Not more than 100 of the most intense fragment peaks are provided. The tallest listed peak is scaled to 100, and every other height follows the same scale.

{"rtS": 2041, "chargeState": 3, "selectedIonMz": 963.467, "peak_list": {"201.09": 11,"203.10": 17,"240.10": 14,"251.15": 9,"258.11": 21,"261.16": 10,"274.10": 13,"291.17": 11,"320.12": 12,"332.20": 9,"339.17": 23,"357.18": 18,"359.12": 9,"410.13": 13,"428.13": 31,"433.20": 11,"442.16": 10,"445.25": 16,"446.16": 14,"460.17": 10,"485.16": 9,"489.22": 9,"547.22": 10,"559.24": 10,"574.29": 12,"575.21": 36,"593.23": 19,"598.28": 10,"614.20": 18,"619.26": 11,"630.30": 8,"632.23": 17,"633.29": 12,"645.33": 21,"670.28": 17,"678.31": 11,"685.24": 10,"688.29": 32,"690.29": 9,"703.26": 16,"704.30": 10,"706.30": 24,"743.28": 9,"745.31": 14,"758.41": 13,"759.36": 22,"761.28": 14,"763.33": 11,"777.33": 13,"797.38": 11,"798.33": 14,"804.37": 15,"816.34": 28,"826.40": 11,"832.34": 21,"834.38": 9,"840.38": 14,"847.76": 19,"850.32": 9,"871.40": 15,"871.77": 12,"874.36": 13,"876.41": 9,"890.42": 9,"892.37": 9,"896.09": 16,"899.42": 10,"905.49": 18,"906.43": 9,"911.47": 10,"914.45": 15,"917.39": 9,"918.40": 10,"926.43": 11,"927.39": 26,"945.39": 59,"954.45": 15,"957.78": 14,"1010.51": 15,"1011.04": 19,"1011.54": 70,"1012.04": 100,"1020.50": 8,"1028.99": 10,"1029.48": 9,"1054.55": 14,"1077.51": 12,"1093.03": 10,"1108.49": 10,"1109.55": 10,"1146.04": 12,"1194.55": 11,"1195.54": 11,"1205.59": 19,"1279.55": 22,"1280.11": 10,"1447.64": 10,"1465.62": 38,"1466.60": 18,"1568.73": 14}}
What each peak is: 598.28 y5 | 1054.55 y9 | 1028.99 y17^2 | 704.30 b6 | 1146.04 b19^2 | 1020.50 y17-17^2 | 1205.59 b20-18^2 | 957.78 prec-17^3
Suggested sequence: AMKDEEKMEIQEMQLKEAKHIAEE (confidence 0.60) / other (confidence 0.40)

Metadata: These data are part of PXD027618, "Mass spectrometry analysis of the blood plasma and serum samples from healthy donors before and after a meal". The sample comes from Homo sapiens. Healthy donors gave serum before a meal and 3, 5, 7 and 9 h after a meal to follow how microbiota-derived (non-human) peptides in the bloodstream change over time after food intake. Serum peptidomes were searched against a combined human and human-microbiota protein database. Sample details: material: blood serum; clinical group: healthy; extract: endogenous peptides (below 10 kDa ultrafiltrate, C18 desalted). The peptides were measured without protease digestion. Analysis was carried out on Q Exactive HF.